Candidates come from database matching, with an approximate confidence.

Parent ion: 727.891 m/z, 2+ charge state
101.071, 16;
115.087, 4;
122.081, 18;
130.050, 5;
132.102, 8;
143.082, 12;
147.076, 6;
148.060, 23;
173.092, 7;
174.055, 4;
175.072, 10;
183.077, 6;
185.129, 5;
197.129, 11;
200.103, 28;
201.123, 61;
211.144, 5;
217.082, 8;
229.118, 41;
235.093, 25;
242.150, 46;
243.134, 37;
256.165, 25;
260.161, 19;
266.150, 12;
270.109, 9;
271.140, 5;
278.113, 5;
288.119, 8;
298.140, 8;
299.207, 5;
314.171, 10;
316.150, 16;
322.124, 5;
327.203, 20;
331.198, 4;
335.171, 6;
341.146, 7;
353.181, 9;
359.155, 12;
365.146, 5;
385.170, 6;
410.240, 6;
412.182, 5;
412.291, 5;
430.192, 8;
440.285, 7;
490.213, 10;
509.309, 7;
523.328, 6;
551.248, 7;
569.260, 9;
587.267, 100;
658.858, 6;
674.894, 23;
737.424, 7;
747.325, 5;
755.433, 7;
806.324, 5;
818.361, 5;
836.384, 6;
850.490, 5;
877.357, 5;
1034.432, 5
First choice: AALALTVDLPPASSE [confident, 99%]
Elemental formula: C64H107N15O23
Calculated monoisotopic mass: 1453.7664 Da
Matched intensity: 39%
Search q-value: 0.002
Organism: Homo sapiens
Stretches of unproven order: T6-D8, P11-A12
Explained peaks: 148.060 = y1 | 235.093 = y2 | 322.124 = y3 | 490.213 = y5 | 587.267 = y6 | 143.082 = b2 | 256.165 = b3 | 327.203 = b4 | 440.285 = b5 | 755.433 = b8 | 130.050 = y1-H2O | 217.082 = y2-H2O | 569.260 = y6-H2O | 523.328 = b6-H2O | 737.424 = b8-H2O | 115.087 = a2 | 299.207 = a4 | 412.291 = a5 | 266.150 = int PPA | 298.140 = int TVD-H2O | 316.150 = int TVD | 353.181 = int PPAS

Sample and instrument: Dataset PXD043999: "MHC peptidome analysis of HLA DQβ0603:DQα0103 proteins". Material from Homo sapiens was analysed. Sample details: material: EBV-transformed B cell line, HLA-DQ peptidome. The experiment did not involve protease digestion of the sample. The spectra come from Q Exactive, and fragmentation was by HCD.